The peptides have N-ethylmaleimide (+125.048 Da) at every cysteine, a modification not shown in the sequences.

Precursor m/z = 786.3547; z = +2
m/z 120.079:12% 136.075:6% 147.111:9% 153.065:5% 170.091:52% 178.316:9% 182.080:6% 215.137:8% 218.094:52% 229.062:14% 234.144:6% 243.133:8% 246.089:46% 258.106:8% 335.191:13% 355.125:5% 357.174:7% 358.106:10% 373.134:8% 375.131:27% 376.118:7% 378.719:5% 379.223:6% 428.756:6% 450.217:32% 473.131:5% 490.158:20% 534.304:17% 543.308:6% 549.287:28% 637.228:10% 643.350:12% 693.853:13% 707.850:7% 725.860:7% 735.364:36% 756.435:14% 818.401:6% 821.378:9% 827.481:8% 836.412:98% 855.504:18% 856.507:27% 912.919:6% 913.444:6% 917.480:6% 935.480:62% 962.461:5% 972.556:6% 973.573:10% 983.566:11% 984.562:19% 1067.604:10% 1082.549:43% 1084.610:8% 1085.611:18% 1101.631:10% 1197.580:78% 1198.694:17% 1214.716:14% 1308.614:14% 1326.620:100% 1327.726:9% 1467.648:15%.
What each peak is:
y(1)	147.111
y(2)	234.144
y(3)	335.191
y(4)	450.217
y(5)	549.287
y(6)	735.364
y(7)	836.412
y(8)	935.480
y(9)	1082.549
y(10)	1197.580
y(11)	1326.620
b(2)	246.089
b(3)	375.131
b(4)	490.158
b(5)	637.228
y(7)-H2O	818.401
y(11)-H2O	1308.614
b(2)-NH3	229.062
b(3)-NH3	358.106
b(4)-NH3	473.131
a(2)	218.094
int MED	376.118
imm. F	120.079
Candidate: NMEDFVTWVDTSK, 0.99
Mods: none
Formula: C69H102N16O24S
Calculated monoisotopic mass: 1570.6974 Da
Bonds covered: 11 of 12
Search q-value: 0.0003
Precursor neutral mass: 1570.695 Da
Stretches of unproven order: N1-M2

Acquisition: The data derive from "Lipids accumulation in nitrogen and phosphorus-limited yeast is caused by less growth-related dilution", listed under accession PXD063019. The study covers Yarrowia lipolytica and Rhodotorula toruloides. Sample details: strain: IFO0880; material: cells; method: label-free data-dependent acquisition, Orbitrap Fusion Lumos. Proteolytic enzyme: trypsin. The fragments were produced by HCD.